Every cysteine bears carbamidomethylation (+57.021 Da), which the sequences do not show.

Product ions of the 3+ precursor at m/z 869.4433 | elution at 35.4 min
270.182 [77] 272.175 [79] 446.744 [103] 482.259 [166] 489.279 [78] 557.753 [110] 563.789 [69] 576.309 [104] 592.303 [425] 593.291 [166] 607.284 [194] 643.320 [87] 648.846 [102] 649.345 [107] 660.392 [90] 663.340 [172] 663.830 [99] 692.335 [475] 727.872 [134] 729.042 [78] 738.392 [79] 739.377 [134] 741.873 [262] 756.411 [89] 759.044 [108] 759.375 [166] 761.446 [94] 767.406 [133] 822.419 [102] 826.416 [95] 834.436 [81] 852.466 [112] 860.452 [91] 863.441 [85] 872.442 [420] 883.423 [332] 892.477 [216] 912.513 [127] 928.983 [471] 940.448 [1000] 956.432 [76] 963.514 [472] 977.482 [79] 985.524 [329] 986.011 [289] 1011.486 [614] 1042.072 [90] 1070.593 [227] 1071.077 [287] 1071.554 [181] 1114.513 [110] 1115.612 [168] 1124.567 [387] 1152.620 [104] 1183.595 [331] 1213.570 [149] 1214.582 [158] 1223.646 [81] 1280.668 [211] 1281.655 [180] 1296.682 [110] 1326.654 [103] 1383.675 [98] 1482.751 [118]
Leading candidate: ASRPGDDAWTGVLGVIAGGYSSGGSIR
Assignment confidence: good, 90%
Molecular formula: C112H176N34O38 | Calculated monoisotopic mass: 2605.2885 Da | Precursor mass error: +7.5 ppm | Explained intensity: 44% | Bond coverage: 13 of 26 | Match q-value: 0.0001 | Organism: Myxococcus xanthus | Precursor neutral mass: 2605.308 Da | Stretches of unproven order: A1-W9, T10-G11, G23-R27
Peak annotations: y5 489.279, y6 576.309, y7 663.340, y8 826.416, y9 883.423, y10 940.448, y11 1011.486, y12 1124.567, y13 1223.646, y14 1280.668, b9 956.432, b11 1114.513, b11 2+ 557.753, b12 1213.570, b12 2+ 607.284, b13 1326.654, b13 2+ 663.830, b14 1383.675, b14 2+ 692.335, b15 1482.751, b15 2+ 741.873, y16-NH3 2+ 738.392, precursor-H2O 3+ 863.441, int. GVL 270.182, b12 M+1 1214.582

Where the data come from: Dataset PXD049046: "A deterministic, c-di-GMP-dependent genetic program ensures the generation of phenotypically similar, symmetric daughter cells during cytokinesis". Species of origin: Myxococcus xanthus. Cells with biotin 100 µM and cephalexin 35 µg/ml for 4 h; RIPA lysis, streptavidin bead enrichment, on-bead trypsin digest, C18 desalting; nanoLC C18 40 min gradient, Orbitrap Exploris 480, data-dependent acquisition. Experimental condition: material: cells; treatment: biotin 100 µM and cephalexin 35 µg/ml; time: 4 h; medium: 1% CTT liquid medium; extract: streptavidin enrichment of biotinylated proteins, on-bead tryptic digest. The enzyme used for digestion was trypsin. Fragmentation was carried out by HCD, with Orbitrap Exploris 480 as the instrument.